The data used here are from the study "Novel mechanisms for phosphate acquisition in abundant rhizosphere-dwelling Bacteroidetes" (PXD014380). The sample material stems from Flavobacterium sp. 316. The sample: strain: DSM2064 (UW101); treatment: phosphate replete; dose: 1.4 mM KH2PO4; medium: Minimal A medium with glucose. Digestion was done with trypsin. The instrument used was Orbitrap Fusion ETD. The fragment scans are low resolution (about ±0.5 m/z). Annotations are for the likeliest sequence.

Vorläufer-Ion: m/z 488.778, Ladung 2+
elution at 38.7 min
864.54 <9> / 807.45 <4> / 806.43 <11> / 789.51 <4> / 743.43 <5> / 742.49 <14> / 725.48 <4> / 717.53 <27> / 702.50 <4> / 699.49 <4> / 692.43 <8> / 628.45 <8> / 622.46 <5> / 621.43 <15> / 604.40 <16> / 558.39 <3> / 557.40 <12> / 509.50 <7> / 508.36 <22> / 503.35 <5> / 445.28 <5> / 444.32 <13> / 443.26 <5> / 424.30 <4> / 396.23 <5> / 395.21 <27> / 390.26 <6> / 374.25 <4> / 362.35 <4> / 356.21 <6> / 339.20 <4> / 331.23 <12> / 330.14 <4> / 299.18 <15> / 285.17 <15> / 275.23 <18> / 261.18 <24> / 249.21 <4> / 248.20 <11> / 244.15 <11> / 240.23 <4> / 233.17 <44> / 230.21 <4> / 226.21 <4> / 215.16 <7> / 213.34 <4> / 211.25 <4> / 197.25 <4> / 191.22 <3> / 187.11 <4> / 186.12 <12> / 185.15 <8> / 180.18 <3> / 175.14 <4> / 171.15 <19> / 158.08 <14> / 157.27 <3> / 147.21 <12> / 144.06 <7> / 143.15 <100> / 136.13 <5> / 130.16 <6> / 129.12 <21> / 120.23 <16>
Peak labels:
147.21,y1 +K
248.20,y2 +T
395.21,y3 +M(+15.99)
508.36,y4 +I
621.43,y5 +L
692.43,y6 +A
806.43,y7 +N
171.15,b2 +GI
285.17,b3 +N
356.21,b4 +A
129.12,y1-18
230.21,y2-18
604.40,y5-17
789.51,y7-17
339.20,b4-17
143.15,a2
396.23,y3 iso1
509.50,y4 iso1
622.46,y5 iso1
807.45,y7 iso1
Ranked matches:
  GINALIM(+15.99)TK (99%)
Molecular formula: C42H77N11O13S; Theoretical neutral mass: 975.5423 Da; Bond coverage: 7 of 8; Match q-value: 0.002